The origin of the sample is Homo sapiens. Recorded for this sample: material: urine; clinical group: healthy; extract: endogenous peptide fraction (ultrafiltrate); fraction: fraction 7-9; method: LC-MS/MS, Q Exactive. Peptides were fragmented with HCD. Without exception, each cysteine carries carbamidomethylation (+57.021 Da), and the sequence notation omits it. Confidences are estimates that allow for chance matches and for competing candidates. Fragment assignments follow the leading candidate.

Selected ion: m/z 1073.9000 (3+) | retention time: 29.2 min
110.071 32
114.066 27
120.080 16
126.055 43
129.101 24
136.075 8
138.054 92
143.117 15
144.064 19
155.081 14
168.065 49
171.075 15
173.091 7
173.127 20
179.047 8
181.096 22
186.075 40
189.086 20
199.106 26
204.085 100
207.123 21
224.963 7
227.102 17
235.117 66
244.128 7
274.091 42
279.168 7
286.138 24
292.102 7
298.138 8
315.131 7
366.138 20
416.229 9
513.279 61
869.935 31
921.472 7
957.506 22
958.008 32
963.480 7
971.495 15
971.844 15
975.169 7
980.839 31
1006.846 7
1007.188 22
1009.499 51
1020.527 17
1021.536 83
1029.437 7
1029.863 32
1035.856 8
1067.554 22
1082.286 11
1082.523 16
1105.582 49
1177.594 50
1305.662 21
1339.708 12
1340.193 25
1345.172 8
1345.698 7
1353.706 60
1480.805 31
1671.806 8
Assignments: [(110.071, "Imm-H"), (120.080, "Imm-F"), (173.127, "a2"), (279.168, "y2"), (298.138, "int. PEA"), (416.229, "y3"), (513.279, "y4"), (869.935, "y18++"), (957.506, "b19++"), (958.008, "b19++ isotope"), (1006.846, "y31+++"), (1007.188, "y31+++ isotope"), (1009.499, "y10"), (1021.536, "b21++"), (1067.554, "prec-H2O+++"), (1105.582, "b23++"), (1177.594, "y12"), (1305.662, "y14"), (1345.172, "b29-NH3++"), (1353.706, "b29++"), (1480.805, "b15")]
Top hit: SLPEAGPGRTLVSSKPQAHGAPAPPSGSAPHFL at M+1
Est. probability: 60%
Next best: something else 40%
Precursor neutral mass: 3218.678 Da (M+1 peak)